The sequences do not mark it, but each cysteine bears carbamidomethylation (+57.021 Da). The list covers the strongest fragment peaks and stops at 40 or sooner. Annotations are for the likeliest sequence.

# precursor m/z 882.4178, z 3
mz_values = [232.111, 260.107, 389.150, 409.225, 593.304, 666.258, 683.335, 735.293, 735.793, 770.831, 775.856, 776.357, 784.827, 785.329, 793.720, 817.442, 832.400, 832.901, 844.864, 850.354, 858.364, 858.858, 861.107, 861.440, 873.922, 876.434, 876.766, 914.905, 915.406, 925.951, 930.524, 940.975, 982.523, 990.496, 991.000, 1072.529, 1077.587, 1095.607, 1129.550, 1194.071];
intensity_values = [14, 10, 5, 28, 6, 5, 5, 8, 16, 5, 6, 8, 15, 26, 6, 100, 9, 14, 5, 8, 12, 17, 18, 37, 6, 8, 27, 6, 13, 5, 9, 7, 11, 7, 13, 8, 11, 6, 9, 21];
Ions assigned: 817.442 y8, 409.225 y8(2+), 930.524 y9, 1077.587 y10, 990.496 y18(2+), 260.107 b2, 389.150 b3, 666.258 b5, 735.293 b12(2+), 784.827 b13(2+), 858.364 b14(2+), 914.905 b15(2+), 232.111 a2, 785.329 b13(2+)+i, 858.858 b14(2+)+i, 915.406 b15(2+)+i, 991.000 y18(2+)+i
Call: CVENYTGARCEEVFLPGSSIQTK (confidence 90%)
PTMs: only the fixed ones; Formula: C112H177N31O39S2; Calculated monoisotopic mass: 2644.2261 Da; Explained intensity: 54%; Observed mass: 2644.232 Da; Order not shown by the fragments: C1-V2, N4-Y5, T6-E12, P16-K23

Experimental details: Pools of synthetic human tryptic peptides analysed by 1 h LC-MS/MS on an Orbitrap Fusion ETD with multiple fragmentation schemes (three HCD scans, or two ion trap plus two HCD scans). Conditions of this sample: run type: standard. Fragment ions were generated by HCD. Material: synthetic peptides.